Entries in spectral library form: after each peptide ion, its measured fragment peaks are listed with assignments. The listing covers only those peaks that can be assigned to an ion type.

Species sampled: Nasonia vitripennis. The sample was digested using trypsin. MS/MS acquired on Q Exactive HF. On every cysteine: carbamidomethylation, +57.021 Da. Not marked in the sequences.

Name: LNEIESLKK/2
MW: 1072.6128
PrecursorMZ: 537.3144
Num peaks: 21
84.045 7 immonium E-H2O
84.081 49 immonium K-NH3
86.097 100 immonium L/I
87.056 4 immonium N
101.108 5 immonium K
102.055 14 immonium E
129.102 75 y1-H2O
130.086 15 y1-NH3
147.113 35 y1
200.139 21 a2
211.107 8 b2-NH3
228.134 28 b2
275.207 7 y2
357.175 12 b3
475.326 7 y4
480.774 10 y8++
528.805 8 p-NH3++
604.367 13 y5
717.454 12 y6
846.490 23 y7
960.534 11 y8
Certainty: secure, 99%

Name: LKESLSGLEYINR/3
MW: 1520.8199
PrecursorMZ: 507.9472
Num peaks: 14
136.075 46 immonium Y
158.092 17 y1-NH3
175.119 39 y1
225.159 11 b2-NH3
242.186 11 b2
272.134 12 y2-NH3
289.161 35 y2
402.246 46 y3
565.308 100 y4
676.339 22 y5-H2O
694.350 74 y5
715.400 32 b7
828.478 14 b8
864.451 10 y7
Certainty: secure, 98%

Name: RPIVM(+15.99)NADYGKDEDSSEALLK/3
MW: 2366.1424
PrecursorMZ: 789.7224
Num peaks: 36
175.119 6 b3-H2O++
186.123 17 int. GK
260.196 30 y2
367.245 6 b3
373.281 10 y3
438.319 7 a4
444.317 13 y4
466.314 10 b4
613.352 7 b5
617.809 14 y11++
646.322 14 y12++
688.833 14 b12++
727.398 8 b6
727.852 50 y13++
747.429 20 y7
753.359 9 b13++
768.387 100 p-CH4SO+++
781.405 18 b7-NH3
783.714 14 p-H2O+++
810.874 11 b14++
849.456 30 b8-CH4SO
862.456 19 y8
913.453 73 b8
962.428 13 b17++
989.444 7 b18-NH3++
991.493 19 y9
997.937 18 b18++
1045.484 7 b19-H2O++
1054.482 14 b19++
1069.543 11 b10-CH4SO
1076.515 30 b9
1106.521 58 y10
1111.024 6 b20++
1133.542 22 b10
1234.621 7 y11
1291.636 15 y12
Certainty: secure, 99%

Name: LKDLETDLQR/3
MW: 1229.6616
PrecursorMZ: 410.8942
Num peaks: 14
86.097 100 immonium L/I
88.039 4 immonium D
101.071 3 immonium Q
102.055 11 immonium E
175.119 18 y1
242.186 3 b2
286.149 5 y2-NH3
303.176 16 y2
357.213 3 b3
416.260 21 y3
486.255 4 int. KDLE
531.287 16 y4
550.288 3 y9-H2O++
632.332 11 y5
Certainty: probable, 95%

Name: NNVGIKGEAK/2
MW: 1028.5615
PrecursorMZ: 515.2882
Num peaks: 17
72.081 11 immonium V
84.081 21 immonium K-NH3
86.097 10 immonium L/I
87.056 5 a1
129.102 100 y1-H2O
130.087 4 y1-NH3
147.113 12 y1
200.139 29 y2-H2O
212.067 5 b2-NH3
218.151 18 y2
229.093 21 b2
328.160 11 b3
404.210 4 y4
506.771 4 p-NH3++
532.311 3 y5
702.413 24 y7
801.478 6 y8
Certainty: secure, 99%

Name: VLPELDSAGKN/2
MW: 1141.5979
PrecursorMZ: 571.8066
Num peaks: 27
84.045 8 immonium E-H2O
84.081 15 immonium K-NH3
86.097 100 immonium L/I
87.055 4 immonium N
102.055 3 immonium E
133.061 15 y1
185.164 81 a2
186.124 18 int. GK
199.107 25 int. PE-CO
213.159 24 b2
215.140 7 int. EL-CO
225.122 8 int. EL-H2O
227.102 41 int. PE
243.131 3 int. EL
318.175 7 y3
340.185 9 int. LPE
455.212 16 int. PELD
456.723 7 y9-H2O++
457.212 17 y9-NH3++
465.728 98 y9++
476.245 17 y5
591.273 14 y6
613.280 7 int. PELDSA
704.355 27 y7
833.399 13 y8
913.420 4 y9-NH3
930.448 50 y9
Certainty: secure, 99%